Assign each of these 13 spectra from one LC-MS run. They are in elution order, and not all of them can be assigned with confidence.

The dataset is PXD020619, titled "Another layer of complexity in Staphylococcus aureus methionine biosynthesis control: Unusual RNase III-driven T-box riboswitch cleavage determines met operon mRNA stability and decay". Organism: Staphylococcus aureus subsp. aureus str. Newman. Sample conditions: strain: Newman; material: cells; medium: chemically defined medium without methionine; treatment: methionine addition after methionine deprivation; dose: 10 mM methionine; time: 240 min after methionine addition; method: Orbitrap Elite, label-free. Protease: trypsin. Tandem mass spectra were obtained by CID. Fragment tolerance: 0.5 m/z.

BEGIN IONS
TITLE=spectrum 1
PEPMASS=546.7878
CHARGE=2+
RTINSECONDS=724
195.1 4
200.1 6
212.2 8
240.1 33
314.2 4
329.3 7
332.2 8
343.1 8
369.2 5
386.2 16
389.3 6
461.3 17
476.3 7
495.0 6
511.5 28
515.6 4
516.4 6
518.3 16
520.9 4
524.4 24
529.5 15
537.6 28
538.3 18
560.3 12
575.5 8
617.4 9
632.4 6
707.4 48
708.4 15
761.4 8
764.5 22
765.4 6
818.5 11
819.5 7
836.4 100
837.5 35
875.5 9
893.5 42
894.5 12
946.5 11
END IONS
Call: AK(cam)EFVENAK
Estimated confidence: 40%
Lower-ranked matches: (cam)-AKEFVENAK, 35%
The doubt is over which residue is modified.
Labelled peaks (top candidate): {"y7": 836.4, "y6": 707.4, "y7 isotope": 837.5, "b2-NH3": 240.1, "parent-H2O++": 537.6, "y8++": 511.5, "y4": 461.3, "b3": 386.2, "y6 isotope": 708.4, "y5": 560.3, "y7-H2O": 818.5, "b8": 946.5, "b7": 875.5, "b6": 761.4, "y3": 332.2, "y7-H2O isotope": 819.5, "b5": 632.4, "y2-H2O": 200.1, "b3-NH3": 369.2, "y3-H2O": 314.2}

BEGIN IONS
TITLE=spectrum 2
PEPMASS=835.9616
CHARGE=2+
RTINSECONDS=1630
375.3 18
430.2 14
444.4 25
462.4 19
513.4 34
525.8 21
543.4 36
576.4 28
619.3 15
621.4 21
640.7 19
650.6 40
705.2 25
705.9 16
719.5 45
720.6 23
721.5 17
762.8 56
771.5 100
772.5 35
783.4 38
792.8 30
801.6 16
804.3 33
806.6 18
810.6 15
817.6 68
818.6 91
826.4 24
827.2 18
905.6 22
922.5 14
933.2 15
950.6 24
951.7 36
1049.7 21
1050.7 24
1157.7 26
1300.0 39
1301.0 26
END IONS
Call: GRPSDNPLIVHIHSK selected as M+1
Estimated confidence: 45%
Lower-ranked matches: -
Labelled peaks: {"b14++": 762.8, "b12++": 650.6, "b12": 1300.0, "b5": 513.4, "b12 isotope": 1301.0, "y10": 1157.7, "parent-H2O++": 826.4, "b9": 950.6, "y5": 621.4, "b10": 1049.7}

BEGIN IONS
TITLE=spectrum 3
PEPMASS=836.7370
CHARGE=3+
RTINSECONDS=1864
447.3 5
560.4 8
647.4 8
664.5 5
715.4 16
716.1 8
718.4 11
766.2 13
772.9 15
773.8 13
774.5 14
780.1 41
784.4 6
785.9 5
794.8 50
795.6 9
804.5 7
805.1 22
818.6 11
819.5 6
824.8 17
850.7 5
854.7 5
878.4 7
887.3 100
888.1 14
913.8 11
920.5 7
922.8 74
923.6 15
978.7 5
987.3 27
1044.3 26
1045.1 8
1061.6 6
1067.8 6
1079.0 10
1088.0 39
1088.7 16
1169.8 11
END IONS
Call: GLYSNEAGQGTGPHAAAAAEVSHPSK selected as M+1
Estimated confidence: 85%
Lower-ranked matches: -
Theoretical neutral mass: 2506.1837 Da
Labelled peaks: {"y19++": 887.3, "y20++": 922.8, "y17++": 794.8, "y24+++": 780.1, "y23++": 1088.0, "y21++": 987.3, "y22++": 1044.3, "y15++": 715.4, "y16++": 766.2, "b18-H2O++": 818.6, "b7-NH3": 718.4, "b6-NH3": 647.4, "b9": 920.5, "y11": 1067.8, "b6": 664.5}

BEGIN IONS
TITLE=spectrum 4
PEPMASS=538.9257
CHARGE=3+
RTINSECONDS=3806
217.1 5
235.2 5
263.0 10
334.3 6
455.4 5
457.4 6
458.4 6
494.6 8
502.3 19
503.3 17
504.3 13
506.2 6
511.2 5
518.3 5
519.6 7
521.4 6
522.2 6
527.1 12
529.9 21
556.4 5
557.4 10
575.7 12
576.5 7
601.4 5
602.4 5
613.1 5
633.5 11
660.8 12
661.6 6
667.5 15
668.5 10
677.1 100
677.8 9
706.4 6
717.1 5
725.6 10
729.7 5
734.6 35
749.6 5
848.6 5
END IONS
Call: FDSDIQLEYNGK(cm)K
Estimated confidence: 65%
Lower-ranked matches: FDSDIQLEYNGKK(cm), 5%
The doubt is over which residue is modified.
Labelled peaks (top candidate): {"y11++": 677.1, "y12++": 734.6, "y5": 667.5, "y9++": 575.7, "y10++": 633.5, "b2": 263.0, "y8++": 519.6, "b6": 706.4, "y5++": 334.3, "a2": 235.2, "b9++": 556.4, "y7++": 455.4}

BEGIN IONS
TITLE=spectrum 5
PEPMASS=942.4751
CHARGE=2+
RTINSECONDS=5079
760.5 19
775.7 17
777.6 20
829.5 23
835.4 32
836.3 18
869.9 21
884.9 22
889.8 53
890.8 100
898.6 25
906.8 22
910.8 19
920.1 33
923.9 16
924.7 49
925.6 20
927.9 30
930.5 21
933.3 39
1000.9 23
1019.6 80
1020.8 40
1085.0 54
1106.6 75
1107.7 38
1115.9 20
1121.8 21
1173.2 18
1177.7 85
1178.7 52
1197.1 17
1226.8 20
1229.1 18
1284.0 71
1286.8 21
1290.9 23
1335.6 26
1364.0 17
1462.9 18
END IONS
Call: TLYN(deam)TLASPEFDDLKR
Estimated confidence: 50%
Lower-ranked matches: -
Labelled peaks: {"y10": 1177.7, "y8": 1019.6, "y9": 1106.6, "y10 isotope": 1178.7, "y8 isotope": 1020.8, "parent-H2O++": 933.3, "y9 isotope": 1107.7, "y14++": 835.4, "b12-H2O": 1335.6, "y11": 1290.9, "b7-H2O": 760.5}

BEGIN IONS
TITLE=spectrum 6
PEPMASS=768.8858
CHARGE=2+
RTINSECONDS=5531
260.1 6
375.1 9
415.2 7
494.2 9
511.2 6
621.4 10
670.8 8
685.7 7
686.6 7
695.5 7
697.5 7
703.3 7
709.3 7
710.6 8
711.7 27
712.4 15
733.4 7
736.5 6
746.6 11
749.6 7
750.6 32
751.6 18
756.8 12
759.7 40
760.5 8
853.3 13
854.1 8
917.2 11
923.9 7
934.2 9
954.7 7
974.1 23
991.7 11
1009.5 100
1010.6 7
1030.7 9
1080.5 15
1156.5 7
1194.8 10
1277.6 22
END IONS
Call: IN(deam)NNAPYQFVDIK
Estimated confidence: 55%
Lower-ranked matches: INN(deam)NAPYQFVDIK, 40%
The doubt is over which residue is modified.
Labelled peaks (top candidate): {"y8": 1009.5, "parent-H2O++": 759.7, "b11": 1277.6, "y12++": 712.4, "y9": 1080.5, "y10": 1194.8, "y5": 621.4, "y3": 375.1, "y6": 749.6, "y8 isotope": 1010.6, "b5-NH3": 511.2, "y2": 260.1}

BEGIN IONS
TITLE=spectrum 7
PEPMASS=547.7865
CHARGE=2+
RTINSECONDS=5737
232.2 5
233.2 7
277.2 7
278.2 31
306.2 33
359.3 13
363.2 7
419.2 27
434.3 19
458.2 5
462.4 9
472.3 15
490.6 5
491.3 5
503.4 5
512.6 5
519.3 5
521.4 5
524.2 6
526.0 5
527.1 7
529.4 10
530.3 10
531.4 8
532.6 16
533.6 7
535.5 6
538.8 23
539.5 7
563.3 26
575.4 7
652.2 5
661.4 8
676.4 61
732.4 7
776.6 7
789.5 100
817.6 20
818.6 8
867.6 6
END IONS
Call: (cam)-TFIIEAMGR
Estimated confidence: 70%
Lower-ranked matches: -
Labelled peaks: {"y7": 789.5, "y6": 676.4, "b2": 306.2, "a2": 278.2, "b3": 419.2, "y5": 563.3, "parent-H2O++": 538.8, "y4": 434.3, "b5": 661.4, "y3": 363.2, "b6": 732.4, "y2": 232.2}

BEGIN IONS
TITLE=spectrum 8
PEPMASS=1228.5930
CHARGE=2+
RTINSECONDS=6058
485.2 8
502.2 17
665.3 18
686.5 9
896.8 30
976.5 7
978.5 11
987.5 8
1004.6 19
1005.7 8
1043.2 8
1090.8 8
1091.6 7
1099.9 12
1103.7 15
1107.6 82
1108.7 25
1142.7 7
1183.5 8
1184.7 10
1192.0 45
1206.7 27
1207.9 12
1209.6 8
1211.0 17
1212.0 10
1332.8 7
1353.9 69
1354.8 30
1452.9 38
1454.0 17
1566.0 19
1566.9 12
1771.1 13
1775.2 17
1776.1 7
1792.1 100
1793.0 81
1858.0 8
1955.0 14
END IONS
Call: (cam)-NSNEYPEIVFVGNHLSSTYTK
Estimated confidence: 75%
Lower-ranked matches: -
Labelled peaks: {"y16": 1792.1, "y10": 1107.6, "y16 isotope": 1793.0, "y12": 1353.9, "y13": 1452.9, "y12 isotope": 1354.8, "y16++": 896.8, "y11": 1206.7, "y10 isotope": 1108.7, "b8": 1004.6, "y14": 1566.0, "b5": 665.3, "y13 isotope": 1454.0, "y16-NH3": 1775.2, "b4": 502.2, "b9": 1103.7, "y17": 1955.0, "b15": 1771.1, "y19++": 1099.9, "y14 isotope": 1566.9, "y11 isotope": 1207.9, "y6": 686.5, "b8-NH3": 987.5, "b8 isotope": 1005.7, "b4-NH3": 485.2, "b16": 1858.0, "b11-NH3": 1332.8, "a8": 976.5, "y16-NH3 isotope": 1776.1}

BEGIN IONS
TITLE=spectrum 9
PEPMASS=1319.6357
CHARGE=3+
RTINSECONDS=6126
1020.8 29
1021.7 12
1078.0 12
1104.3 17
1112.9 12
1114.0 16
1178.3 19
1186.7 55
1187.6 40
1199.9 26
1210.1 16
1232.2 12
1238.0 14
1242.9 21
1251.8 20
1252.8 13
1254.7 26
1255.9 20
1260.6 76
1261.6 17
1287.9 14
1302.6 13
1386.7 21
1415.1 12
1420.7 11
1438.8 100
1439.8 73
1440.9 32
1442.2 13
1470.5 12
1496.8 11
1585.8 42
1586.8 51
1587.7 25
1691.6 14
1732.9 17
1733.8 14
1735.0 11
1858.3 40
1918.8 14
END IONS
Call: unidentified

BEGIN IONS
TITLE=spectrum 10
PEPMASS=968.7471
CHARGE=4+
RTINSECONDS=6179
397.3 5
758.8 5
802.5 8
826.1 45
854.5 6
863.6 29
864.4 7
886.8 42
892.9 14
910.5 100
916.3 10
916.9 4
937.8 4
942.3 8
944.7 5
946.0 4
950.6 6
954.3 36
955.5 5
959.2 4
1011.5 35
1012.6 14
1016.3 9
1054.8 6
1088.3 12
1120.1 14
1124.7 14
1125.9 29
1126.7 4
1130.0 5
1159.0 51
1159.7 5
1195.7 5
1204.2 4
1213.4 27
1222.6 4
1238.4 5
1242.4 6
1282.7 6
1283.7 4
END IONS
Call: VGINARPVVADSGAIGGSHTHEFMALSAIGEDTIVYSK selected as M+2
Estimated confidence: 85%
Lower-ranked matches: -
Theoretical neutral mass: 3868.9418 Da
Labelled peaks: {"b35+++": 1159.0, "b25+++": 826.1, "b29+++ or y8": 954.3, "y9": 1011.5, "b34+++": 1125.9, "b26+++": 863.6, "b36+++": 1213.4, "y10": 1124.7, "b27+++": 892.9, "y9 isotope": 1012.6, "b33+++": 1088.3, "b28+++": 916.3, "b24+++ or b18-H2O++": 802.5, "y12": 1282.7, "y11": 1195.7, "y3": 397.3, "b25++": 1238.4, "y21-H2O++": 1159.7, "y17++": 937.8, "y12 isotope": 1283.7}

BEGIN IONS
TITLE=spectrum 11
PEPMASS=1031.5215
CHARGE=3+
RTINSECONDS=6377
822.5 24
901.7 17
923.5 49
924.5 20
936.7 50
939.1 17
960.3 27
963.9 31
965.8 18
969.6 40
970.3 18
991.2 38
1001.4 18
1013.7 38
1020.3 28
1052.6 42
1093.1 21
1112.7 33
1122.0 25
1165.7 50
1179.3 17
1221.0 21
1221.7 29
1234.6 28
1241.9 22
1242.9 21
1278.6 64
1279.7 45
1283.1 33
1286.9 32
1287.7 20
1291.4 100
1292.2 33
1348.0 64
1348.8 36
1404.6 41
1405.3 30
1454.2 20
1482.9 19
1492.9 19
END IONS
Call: GQVLINN(deam)EKDLQEGFKLIETSEC(cam)VAEK
Estimated confidence: 45%
Lower-ranked matches: GQVLIN(deam)NEKDLQEGFKLIETSEC(cam)VAEK, 20%; GQVLINNEKDLQ(deam)EGFKLIETSEC(cam)VAEK, 20%
Labelled peaks (top candidate): {"y11": 1278.6, "y23++": 1348.0, "y10": 1165.7, "y8": 923.5, "y11 isotope": 1279.7, "y9": 1052.6, "y24++": 1404.6, "y17++": 991.2, "y19++ or b10": 1112.7, "y21++": 1234.6, "y7": 822.5, "y25++": 1454.2, "y8 isotope": 924.5, "b13": 1482.9, "y25+++": 970.3}

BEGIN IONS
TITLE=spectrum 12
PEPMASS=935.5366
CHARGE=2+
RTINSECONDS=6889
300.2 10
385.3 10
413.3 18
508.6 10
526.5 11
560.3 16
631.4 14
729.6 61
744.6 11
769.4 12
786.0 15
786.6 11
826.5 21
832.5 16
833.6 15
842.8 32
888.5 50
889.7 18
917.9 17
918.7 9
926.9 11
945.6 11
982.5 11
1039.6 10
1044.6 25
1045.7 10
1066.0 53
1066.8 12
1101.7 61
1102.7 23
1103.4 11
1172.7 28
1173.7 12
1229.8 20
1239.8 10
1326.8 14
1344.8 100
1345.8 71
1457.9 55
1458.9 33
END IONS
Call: SVLIIN(deam)GAGGVGSIATQIAK
Estimated confidence: 99%
Lower-ranked matches: -
Theoretical neutral mass: 1869.0571 Da
Labelled peaks: {"y15": 1344.8, "y15 isotope": 1345.8, "y16++": 729.6, "y12": 1101.7, "y16": 1457.9, "y9": 888.5, "y16 isotope": 1458.9, "y18++": 842.8, "y13": 1172.7, "y11": 1044.6, "y12 isotope": 1102.7, "b9": 826.5, "y14": 1229.8, "b4": 413.3, "y9 isotope": 889.7, "y5": 560.3, "y17++": 786.0, "y6": 631.4, "y13 isotope": 1173.7, "b8": 769.4, "parent-H2O++": 926.9, "b5": 526.5, "b11": 982.5, "y7": 744.6, "b3": 300.2, "a4": 385.3, "b14": 1239.8, "y11 isotope": 1045.7, "b12": 1039.6}

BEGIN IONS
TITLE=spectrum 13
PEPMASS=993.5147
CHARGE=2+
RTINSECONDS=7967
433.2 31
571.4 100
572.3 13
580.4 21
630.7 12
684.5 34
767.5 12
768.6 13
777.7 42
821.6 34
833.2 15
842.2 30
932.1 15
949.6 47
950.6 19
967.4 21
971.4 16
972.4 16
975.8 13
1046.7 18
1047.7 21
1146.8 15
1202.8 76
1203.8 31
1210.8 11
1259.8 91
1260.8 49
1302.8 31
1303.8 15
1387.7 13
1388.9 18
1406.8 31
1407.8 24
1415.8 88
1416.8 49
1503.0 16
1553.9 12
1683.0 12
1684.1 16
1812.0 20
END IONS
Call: (cam)-FVEFFGPGVQHLPLADR
Estimated confidence: 70%
Lower-ranked matches: -
Labelled peaks: {"y5": 571.4, "y12": 1259.8, "b12": 1415.8, "y11": 1202.8, "y12 isotope": 1260.8, "b12 isotope": 1416.8, "y8": 949.6, "y14++": 777.7, "y6": 684.5, "y7": 821.6, "y13": 1406.8, "y11 isotope": 1203.8, "b3": 433.2, "b11": 1302.8, "y15++": 842.2, "y13 isotope": 1407.8, "b4": 580.4, "b16": 1812.0, "y8 isotope": 950.6, "y13-H2O": 1388.9, "y15 isotope": 1684.1, "y15-H2O++": 833.2, "b11 isotope": 1303.8, "y14-H2O++": 768.6, "y5 isotope": 572.3, "y15": 1683.0, "y12++": 630.7, "y14": 1553.9}